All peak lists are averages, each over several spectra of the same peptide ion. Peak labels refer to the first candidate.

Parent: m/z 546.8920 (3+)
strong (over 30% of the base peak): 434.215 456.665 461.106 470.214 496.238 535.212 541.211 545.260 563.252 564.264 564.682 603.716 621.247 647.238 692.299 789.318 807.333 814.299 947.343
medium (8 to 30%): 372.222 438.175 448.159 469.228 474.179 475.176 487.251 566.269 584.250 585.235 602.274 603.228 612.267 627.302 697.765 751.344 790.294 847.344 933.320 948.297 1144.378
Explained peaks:
| m/z | ion |
|---|---|
| 372.222 | b3 |
| 434.215 | y4 |
| 461.106 | DDDD internal |
| 469.228 | b4-H2O |
| 470.214 | b4-NH3 |
| 474.179 | b8^2+ |
| 487.251 | b4 |
| 541.211 | parent-NH3^3+ |
| 545.260 | y5-H2O |
| 563.252 | y5 |
| 564.264 | y5 13C |
| 584.250 | b5-H2O |
| 585.235 | b5-NH3 |
| 602.274 | b5 |
| 603.228 | b10^2+ |
| 692.299 | y6 |
| 789.318 | y7-H2O |
| 790.294 | y7-NH3 |
| 807.333 | y7 |
| 814.299 | b7-H2O |
| 947.343 | b8 |
Possible peptides: {"KKDDDDDDEESEAK": "near certain"}
Modified residues: none | Molecular formula: C63H99N17O34 | Share of listed intensity explained: 61% | Bonds covered: 7 of 13 | Order taken from the database: K1-D3, S11-K14

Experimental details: The sample derives from Zea mays. Fragmentation = CID.